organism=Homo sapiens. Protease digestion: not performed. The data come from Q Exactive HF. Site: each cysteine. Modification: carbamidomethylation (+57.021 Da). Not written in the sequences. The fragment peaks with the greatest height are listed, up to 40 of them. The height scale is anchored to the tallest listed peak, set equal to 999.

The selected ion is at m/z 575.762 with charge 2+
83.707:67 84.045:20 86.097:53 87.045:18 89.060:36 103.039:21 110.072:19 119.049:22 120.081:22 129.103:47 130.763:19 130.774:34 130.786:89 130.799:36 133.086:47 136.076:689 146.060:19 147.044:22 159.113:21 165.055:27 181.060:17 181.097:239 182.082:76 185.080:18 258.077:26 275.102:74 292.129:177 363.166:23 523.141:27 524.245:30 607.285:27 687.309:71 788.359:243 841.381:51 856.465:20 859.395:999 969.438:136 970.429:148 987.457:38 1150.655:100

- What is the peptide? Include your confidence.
  YQATYRDAY
Estimated confidence: very high, 99%
Not ruled out: none

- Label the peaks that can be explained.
  84.05 = imm Q-NH3; 136.08 = imm Y; 182.08 = y1; 275.10 = b2-NH3; 292.13 = b2; 363.17 = b3; 524.25 = y4; 687.31 = y5; 788.36 = y6; 841.38 = y7-H2O; 859.40 = y7; 969.44 = b8; 970.43 = y8-NH3; 987.46 = y8

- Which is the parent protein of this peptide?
  Proteasome subunit beta type-5 (PSMB5, P28074), residues 220 to 228.